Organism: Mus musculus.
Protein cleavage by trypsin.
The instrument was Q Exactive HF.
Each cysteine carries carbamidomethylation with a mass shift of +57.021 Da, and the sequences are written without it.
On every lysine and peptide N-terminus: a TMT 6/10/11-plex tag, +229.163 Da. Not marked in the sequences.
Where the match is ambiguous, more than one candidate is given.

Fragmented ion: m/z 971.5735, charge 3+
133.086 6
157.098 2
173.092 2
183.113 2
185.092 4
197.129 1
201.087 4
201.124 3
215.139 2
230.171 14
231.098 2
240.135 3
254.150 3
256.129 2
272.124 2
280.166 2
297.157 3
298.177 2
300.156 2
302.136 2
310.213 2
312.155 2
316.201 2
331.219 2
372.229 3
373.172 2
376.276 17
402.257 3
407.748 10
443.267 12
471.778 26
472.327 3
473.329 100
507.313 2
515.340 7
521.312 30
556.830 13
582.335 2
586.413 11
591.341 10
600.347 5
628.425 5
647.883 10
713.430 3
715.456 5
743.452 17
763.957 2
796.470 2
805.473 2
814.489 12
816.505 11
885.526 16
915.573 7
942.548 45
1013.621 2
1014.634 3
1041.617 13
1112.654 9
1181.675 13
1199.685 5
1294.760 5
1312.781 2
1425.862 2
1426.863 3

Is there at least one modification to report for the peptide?
No modifications to list.

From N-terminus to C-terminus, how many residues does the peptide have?
Residues: 25.

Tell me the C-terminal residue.
Lysine [K].

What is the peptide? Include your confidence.
TALLDAAGVASLLTTAEAVVTEIPK
Reliability: confident

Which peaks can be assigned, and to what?
y1 (376.276), y2 (473.329), y3 (586.413), y4 (715.456), y5 (816.505), y6 (915.573), y7 (1014.634), b1 (331.219), b2 (402.257), b3 (515.340), b4 (628.425), b5 (743.452), b6 (814.489), b7 (885.526), b8 (942.548), b9 (1041.617), b10 (1112.654), b11 (1199.685), b12 (1312.781), b13 (1425.862), b11-H2O (1181.675), b12-H2O (1294.760), a9 (1013.621), internal GV (157.098), internal TA (173.092), internal SL-H2O (183.113), internal LT-H2O (197.129), internal AE (201.087), internal SL (201.124), internal LT (215.139), internal TE (231.098), internal AEA (272.124), internal LDA (300.156), internal TAE (302.136), internal TAEA (373.172), tag ion (230.171), b13 iso1 (1426.863)

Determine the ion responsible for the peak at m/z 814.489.
The signal at m/z 814.489 is annotated b6: the first 6 residues (TALLDA), charge 1+.

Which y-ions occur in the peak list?
y1, y2, y3, y4, y5, y6 and y7.

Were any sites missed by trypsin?
The peptide contains none.